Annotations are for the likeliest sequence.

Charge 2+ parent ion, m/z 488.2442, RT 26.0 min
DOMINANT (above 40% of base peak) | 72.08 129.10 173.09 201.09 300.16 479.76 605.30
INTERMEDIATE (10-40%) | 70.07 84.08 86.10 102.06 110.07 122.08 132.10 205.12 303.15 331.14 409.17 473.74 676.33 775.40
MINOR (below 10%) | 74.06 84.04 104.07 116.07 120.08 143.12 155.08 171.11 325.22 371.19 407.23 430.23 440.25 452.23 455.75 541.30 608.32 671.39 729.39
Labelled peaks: b2 (201.09), y5 (605.30), b3 (300.16), a2 (173.09), immonium V (72.08), y6 (676.33), y5++ (303.15), y3 (409.17), immonium K-NH3 (84.08), y7 (775.40), immonium P (70.07), immonium E (102.06), int PVK (325.22), int VA (171.11), int PVKD (440.25), immonium E-H2O (84.04), y5-CH4SO (541.30), int VA-CO (143.12), b4 (371.19)
Best hit: AEVAPVKDM(+15.99)
Est. probability: 0.99
Runners-up: nothing close
Elemental formula: C41H70N10O15S | Precursor error: -0.4 ppm | Matched intensity: 63% | Backbone bonds with an ion: 4 of 8 | Measured neutral mass: 974.474 Da | Residues whose order the peaks leave open: A1-E2, P5-V6, K7-M9

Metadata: organism=Homo sapiens. Protease treatment was omitted before the peptides were measured. How were the spectra acquired? On Q Exactive, using HCD.